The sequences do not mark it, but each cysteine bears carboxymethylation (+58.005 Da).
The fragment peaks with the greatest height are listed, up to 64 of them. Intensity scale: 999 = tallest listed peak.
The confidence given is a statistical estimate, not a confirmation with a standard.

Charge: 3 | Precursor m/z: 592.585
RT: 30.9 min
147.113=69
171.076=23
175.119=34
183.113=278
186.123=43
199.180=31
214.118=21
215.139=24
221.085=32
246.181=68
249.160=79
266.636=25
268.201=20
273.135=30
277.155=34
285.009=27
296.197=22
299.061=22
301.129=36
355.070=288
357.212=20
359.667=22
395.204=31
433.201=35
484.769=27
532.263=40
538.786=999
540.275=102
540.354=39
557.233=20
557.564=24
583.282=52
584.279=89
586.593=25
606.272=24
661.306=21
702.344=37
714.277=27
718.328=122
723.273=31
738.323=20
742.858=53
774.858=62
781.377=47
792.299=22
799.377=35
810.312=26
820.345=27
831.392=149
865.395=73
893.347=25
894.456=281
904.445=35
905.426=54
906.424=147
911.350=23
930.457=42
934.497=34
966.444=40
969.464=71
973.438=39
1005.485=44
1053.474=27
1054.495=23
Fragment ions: 175.119 = y1, 395.204 = y3, 532.263 = y4, 266.636 = y4++, 661.306 = y5, 718.328 = y6, 359.667 = y6++, 865.395 = y7, 433.201 = y7++, 966.444 = y8, 1053.474 = y9, 301.129 = b2, 723.273 = b6, 810.312 = b7, 911.350 = b8, 792.299 = b7-H2O, 893.347 = b8-H2O, 273.135 = a2
Proposed peptide: HYDGSYSTFGEHYGR
Confidence: 0.99
Formula: C79H102N22O26
Explained intensity: 15%
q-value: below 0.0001
Precursor neutral mass: 1774.733 Da
Stretches of unproven order: H1-Y2, D3-Y6, Y13-G14

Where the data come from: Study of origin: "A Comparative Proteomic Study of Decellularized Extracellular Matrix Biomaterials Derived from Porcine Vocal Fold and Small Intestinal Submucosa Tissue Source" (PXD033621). Source organism: Sus scrofa. Experimental condition: material: vocal fold; treatment: native (not decellularized). Digestion: trypsin. The experiment used Orbitrap Fusion as its mass spectrometer.